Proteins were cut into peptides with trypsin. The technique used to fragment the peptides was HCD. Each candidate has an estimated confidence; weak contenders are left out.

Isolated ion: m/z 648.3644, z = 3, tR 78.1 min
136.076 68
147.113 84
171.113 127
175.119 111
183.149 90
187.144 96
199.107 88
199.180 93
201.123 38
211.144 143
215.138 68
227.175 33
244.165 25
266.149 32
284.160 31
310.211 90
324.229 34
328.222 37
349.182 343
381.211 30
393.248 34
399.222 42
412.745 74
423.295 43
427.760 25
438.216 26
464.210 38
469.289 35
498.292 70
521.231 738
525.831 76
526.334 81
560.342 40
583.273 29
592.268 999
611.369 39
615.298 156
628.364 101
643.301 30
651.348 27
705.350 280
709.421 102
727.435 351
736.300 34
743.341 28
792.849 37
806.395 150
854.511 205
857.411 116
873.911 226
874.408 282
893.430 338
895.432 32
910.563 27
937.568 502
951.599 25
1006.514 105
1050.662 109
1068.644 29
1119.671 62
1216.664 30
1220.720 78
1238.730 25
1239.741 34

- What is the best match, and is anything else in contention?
  KTPTTVVPLISTIAGDSSR
Match confidence: firm

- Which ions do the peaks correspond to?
  175.119 y1 +R
349.182 y3 +SS
464.210 y4 +D
521.231 y5 +G
592.268 y6 +A
705.350 y7 +I
806.395 y8 +T
893.430 y9 +S
1006.514 y10 +I
1216.664 y12 +PL
628.364 b6
727.435 b7 +V
412.745 b8(2+) +P
937.568 b9 +L
469.289 b9(2+)
1050.662 b10 +I
525.831 b10(2+)
1238.730 b12 +ST
438.216 y9-H2O(2+)
709.421 b7-H2O
1119.671 b11-H2O
560.342 b11-H2O(2+)
1220.720 b12-H2O
171.113 int. TP-CO
183.149 int. PL-CO
187.144 int. TI-CO
199.107 int. TP
199.180 int. LI-CO
201.123 int. TV
211.144 int. PL
215.138 int. TI
227.175 int. LI
310.211 int. VPL
324.229 int. PLI
399.222 int. PTTV
423.295 int. VPLI
498.292 int. PTTVV
526.334 b10(2+) isotope
1239.741 b12 isotope

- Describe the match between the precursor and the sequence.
  Calculated m/z: 648.3651; error: -1.1 ppm.

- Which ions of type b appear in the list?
  b6, b7, b8, b9, b10 and b12.

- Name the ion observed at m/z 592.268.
  For m/z 592.268, the assignment is y6: the last 6 residues (AGDSSR), charge 1+.

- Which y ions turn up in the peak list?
  y1, y3, y4, y5, y6, y7, y8, y9, y10 and y12.